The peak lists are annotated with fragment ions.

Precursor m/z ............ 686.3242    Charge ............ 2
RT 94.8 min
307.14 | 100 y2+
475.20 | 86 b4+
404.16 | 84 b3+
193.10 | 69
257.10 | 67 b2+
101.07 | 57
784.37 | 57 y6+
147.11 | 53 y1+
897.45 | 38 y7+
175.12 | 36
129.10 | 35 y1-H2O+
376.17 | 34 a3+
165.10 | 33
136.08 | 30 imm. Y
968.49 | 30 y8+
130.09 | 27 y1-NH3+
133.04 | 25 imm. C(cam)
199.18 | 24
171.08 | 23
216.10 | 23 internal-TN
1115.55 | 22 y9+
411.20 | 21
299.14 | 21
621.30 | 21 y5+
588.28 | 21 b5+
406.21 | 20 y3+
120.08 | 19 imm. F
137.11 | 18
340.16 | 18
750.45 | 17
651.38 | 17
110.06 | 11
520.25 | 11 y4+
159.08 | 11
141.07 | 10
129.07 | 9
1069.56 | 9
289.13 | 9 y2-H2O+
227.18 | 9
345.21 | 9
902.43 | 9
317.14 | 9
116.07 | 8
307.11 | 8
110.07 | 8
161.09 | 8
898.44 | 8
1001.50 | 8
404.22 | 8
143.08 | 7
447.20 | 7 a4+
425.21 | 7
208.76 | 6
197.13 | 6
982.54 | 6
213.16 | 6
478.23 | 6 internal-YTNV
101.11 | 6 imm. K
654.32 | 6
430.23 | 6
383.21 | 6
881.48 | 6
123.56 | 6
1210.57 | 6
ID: [Formyl]-PMFAIYTNVC[Carbamidomethyl]K (90%)
Monoisotopic mass: 1370.6363 Da; Precursor error: -1.8 ppm; Share of listed intensity explained: 59%; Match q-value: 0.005; Residues the ladder does not order: P1-M2

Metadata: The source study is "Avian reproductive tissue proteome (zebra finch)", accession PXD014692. Species sampled: Taeniopygia guttata. Conditions of this sample: run type: fraction series; extract: RIPA buffer protein extract, SDS-PAGE in-gel tryptic digest. Digested with trypsin. Setup: Q Exactive, HCD.